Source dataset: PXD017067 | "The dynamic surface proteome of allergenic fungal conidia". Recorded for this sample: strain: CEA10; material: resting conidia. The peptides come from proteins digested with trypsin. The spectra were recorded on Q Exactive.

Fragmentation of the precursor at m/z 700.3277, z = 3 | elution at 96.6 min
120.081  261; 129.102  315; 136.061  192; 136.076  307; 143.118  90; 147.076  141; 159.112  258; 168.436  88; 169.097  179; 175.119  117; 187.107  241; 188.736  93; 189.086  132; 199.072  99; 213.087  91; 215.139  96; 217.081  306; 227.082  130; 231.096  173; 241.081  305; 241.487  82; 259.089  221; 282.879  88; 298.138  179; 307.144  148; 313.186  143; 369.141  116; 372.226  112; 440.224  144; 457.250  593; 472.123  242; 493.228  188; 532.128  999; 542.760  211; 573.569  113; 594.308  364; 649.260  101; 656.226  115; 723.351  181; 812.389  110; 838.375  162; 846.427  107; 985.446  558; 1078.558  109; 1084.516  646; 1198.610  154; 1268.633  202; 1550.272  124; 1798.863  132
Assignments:
175.119 → y1 +R
457.250 → y4 +PNA
594.308 → y5 +H
723.351 → y6 +E
838.375 → y7 +D
985.446 → y8 +F
493.228 → y8^2
1084.516 → y9 +V
542.760 → y9^2
1268.633 → y11 +AI
187.107 → b2 +VS
440.224 → y4-17
169.097 → b2-18
298.138 → b3-18
159.112 → a2
189.086 → internal SE-28
199.072 → internal SE-18
217.081 → internal SE
231.096 → internal EE-28
241.081 → internal EE-18
259.089 → internal EE
313.186 → internal QAI
120.081 → Imm-F
First choice: VSEEEEQAIVFDEHPNAR
Confidence: very strong, 99%
Molecular formula: C89H135N25O34
Backbone bonds with an ion: 9 of 17
Protein: Fructose-1,6-bisphosphatase (AFUA_4G11310, Q4WQ24)